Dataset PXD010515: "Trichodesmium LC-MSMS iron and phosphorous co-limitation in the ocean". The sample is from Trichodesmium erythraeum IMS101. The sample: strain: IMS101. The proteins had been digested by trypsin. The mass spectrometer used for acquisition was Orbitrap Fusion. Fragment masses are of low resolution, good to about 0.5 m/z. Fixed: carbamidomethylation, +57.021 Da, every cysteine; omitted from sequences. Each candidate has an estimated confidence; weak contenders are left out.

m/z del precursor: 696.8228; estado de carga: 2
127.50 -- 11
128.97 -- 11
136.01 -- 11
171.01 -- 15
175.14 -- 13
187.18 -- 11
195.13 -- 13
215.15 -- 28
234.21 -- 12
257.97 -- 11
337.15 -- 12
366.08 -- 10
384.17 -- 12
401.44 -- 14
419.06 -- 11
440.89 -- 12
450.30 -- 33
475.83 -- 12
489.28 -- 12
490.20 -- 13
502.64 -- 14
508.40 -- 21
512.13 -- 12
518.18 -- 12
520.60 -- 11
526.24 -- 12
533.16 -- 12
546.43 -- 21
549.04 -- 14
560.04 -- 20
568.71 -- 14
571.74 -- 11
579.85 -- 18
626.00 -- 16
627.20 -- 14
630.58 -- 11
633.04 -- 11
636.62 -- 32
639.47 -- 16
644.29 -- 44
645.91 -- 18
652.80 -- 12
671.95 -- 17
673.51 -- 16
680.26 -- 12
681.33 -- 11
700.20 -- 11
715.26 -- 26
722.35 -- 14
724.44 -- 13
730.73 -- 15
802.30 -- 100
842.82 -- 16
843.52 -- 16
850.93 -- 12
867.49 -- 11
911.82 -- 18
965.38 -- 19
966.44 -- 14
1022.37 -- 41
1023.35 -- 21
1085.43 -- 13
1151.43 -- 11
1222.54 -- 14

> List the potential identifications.
1. IGAEGYSAPEQDR (99%)

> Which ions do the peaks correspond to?
immonium Y: 136.01
b2: 171.01
y1: 175.14
y5: 644.29
y6: 715.26
y7: 802.30
y8: 965.38
y8 isotope: 966.44
y9: 1022.37
y9 isotope: 1023.35
b11-H2O: 1085.43
y10: 1151.43
y11: 1222.54

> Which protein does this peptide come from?
Serine/threonine protein kinase with FHA domain (Tery_0621, Q118L1), residues 315 to 327.

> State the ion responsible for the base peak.
For m/z 802.30, the assignment is y7: the last 7 residues (SAPEQDR), charge 1+.

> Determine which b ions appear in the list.
b2.